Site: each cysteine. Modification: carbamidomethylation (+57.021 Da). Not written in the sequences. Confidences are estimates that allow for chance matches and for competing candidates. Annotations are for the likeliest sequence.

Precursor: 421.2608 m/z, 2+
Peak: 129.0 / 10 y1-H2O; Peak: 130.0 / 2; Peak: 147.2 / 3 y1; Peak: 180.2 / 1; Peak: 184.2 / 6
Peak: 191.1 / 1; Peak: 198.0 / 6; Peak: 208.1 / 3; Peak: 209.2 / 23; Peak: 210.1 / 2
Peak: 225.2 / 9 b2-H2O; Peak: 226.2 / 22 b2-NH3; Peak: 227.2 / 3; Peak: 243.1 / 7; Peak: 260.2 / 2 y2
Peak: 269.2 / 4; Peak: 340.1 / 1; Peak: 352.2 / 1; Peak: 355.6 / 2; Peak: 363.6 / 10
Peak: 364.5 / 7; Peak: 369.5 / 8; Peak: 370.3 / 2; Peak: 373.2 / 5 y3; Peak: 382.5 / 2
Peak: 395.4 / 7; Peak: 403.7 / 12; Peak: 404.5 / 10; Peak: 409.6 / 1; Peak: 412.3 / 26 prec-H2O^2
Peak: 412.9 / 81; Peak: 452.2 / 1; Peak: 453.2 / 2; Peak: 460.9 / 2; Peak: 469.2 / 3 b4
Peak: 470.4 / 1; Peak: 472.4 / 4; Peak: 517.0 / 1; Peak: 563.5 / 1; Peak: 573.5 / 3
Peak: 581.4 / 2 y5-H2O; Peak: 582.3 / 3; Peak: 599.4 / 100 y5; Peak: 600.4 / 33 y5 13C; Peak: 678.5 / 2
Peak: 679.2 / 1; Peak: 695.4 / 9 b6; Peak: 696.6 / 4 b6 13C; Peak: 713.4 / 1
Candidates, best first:
* NKPELLK (99%)
Theoretical neutral mass: 840.5069 Da | Source protein: Probable glutathione S-transferase GSTF2 (GSTF2, O82451) | Taxon: Oryza sativa | Neutral mass: 840.507 Da | Residues the ladder does not order: N1-K2, P3-E4

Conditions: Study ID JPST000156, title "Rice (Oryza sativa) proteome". Taxon: Oryza sativa. The protein sample was treated with trypsin for digestion. Note that the instrument was LTQ Orbitrap. Low-resolution MS/MS; allow 0.5 m/z on fragment masses.